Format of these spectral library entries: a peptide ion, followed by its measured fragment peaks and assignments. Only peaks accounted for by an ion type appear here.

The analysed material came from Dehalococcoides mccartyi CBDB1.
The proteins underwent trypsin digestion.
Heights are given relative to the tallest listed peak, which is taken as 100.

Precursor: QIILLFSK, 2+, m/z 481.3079
120.081/9(imm(F))  129.102/13(y1-H2O)  147.113/12(y1)  199.181/8(internal-II-CO)  214.155/42(a2)
216.134/8(y2-H2O)  224.139/22(b2-H2O)  227.176/15(internal-II)  234.145/33(y2)  235.107/9(internal-FS)
242.150/14(b2)  337.224/15(b3-H2O)  338.208/34(b3-NH3)  381.213/64(y3)  450.308/12(b4-H2O)
451.293/14(b4-NH3)  472.303/99(precursor-H2O^2)  472.804/100(precursor-H2O^2 isotope)  494.298/78(y4)  563.393/17(b5-H2O)
607.382/78(y5)  710.464/10(b6-H2O)  720.467/92(y6)  833.553/10(y7)
Est. probability: 99%

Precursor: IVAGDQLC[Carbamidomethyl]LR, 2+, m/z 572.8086
171.113/2(internal-VA)  175.119/5(y1)  185.165/48(a2)  213.160/24(b2)  244.093/2(internal-DQ)
284.197/4(b3)  288.202/2(y2)  372.151/1(internal-AGDQ)  431.214/1(y7^2)  448.234/7(y3)
466.735/5(y8^2)  516.270/3(y9^2)  561.319/6(y4)  672.350/1(y5-NH3)  689.377/10(y5)
804.405/6(y6)  861.426/26(y7)  915.441/2(y8-NH3)  932.463/100(y8)  1031.530/9(y9)
Est. probability: 99%

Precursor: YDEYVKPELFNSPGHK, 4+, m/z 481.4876
129.102/24(y1-H2O)  136.076/100(imm(Y))  147.113/10(y1)  219.627/6(y4^2)  251.103/19(a2)
263.142/7(y5^2)  279.098/24(b2)  284.172/7(y2)  340.187/7(internal-PEL)  408.141/17(b3)
420.237/5(y4-H2O)  438.246/46(y4)  468.281/13(internal-KPEL)  525.279/19(y5)  554.780/6(y10-NH3^2)
563.288/20(y10^2)  571.205/5(b4)  621.311/6(y6-H2O)  622.296/7(y6-NH3)  627.337/13(y11^2)
639.323/28(y6)  670.274/6(b5)  676.872/5(y12^2)  758.404/9(y13^2)  758.905/11(y13^2 isotope)
786.391/12(y7)  1024.464/5(b8)  1125.568/12(y10)  1137.548/5(b9)
Est. probability: 99%

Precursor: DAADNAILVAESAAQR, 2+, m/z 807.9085
159.076/3(a2)  175.119/3(y1)  187.071/6(b2)  258.109/6(b3)  301.114/5(internal-ADN)
372.152/5(internal-AADN)  373.135/6(b4)  374.214/5(y3)  445.252/6(y4)  470.154/4(b5-NH3)
487.179/4(b5)  532.285/15(y5)  541.188/18(b6-NH3)  558.216/23(b6)  654.274/14(b7-NH3)
661.327/21(y6)  671.299/9(b7)  732.364/63(y7)  767.360/9(b8-NH3)  784.384/5(b8)
831.433/62(y8)  883.447/6(b9)  944.516/100(y9)  954.490/3(b10)  1057.602/47(y10)
1128.641/13(y11)  1242.684/9(y12)  1357.709/5(y13)
Est. probability: 99%